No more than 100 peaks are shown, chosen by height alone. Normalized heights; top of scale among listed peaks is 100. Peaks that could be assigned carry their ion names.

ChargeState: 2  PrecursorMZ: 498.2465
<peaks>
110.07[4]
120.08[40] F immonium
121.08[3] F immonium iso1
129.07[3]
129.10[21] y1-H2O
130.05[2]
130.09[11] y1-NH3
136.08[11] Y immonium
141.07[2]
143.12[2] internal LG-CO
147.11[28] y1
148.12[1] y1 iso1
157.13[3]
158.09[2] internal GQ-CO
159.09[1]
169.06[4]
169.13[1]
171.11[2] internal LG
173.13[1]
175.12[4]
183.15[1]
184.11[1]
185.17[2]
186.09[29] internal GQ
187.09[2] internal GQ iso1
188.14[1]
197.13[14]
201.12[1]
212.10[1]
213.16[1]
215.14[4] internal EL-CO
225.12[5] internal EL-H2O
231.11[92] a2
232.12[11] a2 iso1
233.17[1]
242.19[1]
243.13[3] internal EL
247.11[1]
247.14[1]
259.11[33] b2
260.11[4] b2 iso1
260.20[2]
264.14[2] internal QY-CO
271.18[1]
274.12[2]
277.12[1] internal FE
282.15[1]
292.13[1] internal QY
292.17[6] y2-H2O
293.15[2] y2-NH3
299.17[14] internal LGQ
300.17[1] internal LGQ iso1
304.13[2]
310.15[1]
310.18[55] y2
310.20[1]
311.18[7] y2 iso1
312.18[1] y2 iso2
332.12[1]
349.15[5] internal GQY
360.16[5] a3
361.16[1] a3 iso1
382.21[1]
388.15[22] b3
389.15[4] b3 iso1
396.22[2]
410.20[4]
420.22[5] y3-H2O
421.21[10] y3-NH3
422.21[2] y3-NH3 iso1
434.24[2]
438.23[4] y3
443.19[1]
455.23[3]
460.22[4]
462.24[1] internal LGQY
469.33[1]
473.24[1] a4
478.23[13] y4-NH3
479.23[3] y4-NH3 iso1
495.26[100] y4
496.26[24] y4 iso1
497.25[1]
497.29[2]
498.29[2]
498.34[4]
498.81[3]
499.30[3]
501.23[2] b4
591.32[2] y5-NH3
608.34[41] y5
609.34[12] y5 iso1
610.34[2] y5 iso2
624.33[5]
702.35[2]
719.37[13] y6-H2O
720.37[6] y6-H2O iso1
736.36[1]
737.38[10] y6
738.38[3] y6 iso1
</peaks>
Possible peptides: {"[Gln->pyro-Glu]-QFELGQYK": 0.99}
Mods: cyclisation to pyroglutamate on the N-terminus; Calculated mass: 994.4760 Da; Bond coverage: 6 of 7; Measured neutral mass: 994.478 Da

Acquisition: Enzyme: trypsin. Instrument: Orbitrap Exploris 480 (fragmentation by HCD).